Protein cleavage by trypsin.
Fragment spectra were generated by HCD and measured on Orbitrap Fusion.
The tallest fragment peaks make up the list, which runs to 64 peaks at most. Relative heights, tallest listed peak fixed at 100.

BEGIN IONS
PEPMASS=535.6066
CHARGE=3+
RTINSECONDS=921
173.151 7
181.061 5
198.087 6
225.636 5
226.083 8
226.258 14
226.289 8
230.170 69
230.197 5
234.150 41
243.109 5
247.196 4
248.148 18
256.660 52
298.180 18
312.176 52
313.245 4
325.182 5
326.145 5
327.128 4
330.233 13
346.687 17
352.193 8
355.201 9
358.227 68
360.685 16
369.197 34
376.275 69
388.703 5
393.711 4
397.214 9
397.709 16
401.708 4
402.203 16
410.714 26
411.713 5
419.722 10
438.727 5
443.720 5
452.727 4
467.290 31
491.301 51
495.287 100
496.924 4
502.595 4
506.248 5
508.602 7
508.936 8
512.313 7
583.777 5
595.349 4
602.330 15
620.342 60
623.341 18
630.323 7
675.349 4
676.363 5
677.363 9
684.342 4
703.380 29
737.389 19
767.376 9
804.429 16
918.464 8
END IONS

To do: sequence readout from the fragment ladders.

The precursor ion at m/z 535.6066 carries charge 3+, so its neutral mass is 1603.798 Da.

For the y series, read from the C-terminus and start from water plus a proton (19.018):
y1 376.275: +357.257 = K(+229.16)
y2 491.301: +115.026 = D
y3 620.342: +129.041 = E
y4 767.376: +147.034 = M(+15.99)
Beyond the last y ion, up to the whole peptide (MH+): 837.43 = a stretch of undetermined residues

We read the b series from the N-terminus, starting from a proton (1.007):
b1 358.227: +357.220 = Q with the terminal +229.16
b2 495.287: +137.060 = H
b3 623.341: +128.054 = Q
b4 737.389: +114.048 = N

Between the cleavages of b 737.389 and y 767.376, by the precursor mass: 101.05 = T

We match the spectrum to (+229.16)-QHQNTM(+15.99)EDK(+229.16), calculated mass 1603.803 Da.

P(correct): 99%
Explained peaks: y1 at 376.275 | y2 at 491.301 | y3 at 620.342 | y4 at 767.376 | b1 at 358.227 | b2 at 495.287 | b2^2 at 248.148 | b3 at 623.341 | b3^2 at 312.176 | b4 at 737.389 | b4^2 at 369.197 | b5^2 at 419.722 | y3-18 at 602.330 | y4-64 at 703.380 | y5-64 at 804.429 | y6-64 at 918.464 | b4-17^2 at 360.685 | b5-18^2 at 410.714 | a1 at 330.233 | a2 at 467.290 | a3 at 595.349 | int QN at 243.109 | cleaved tag at 230.170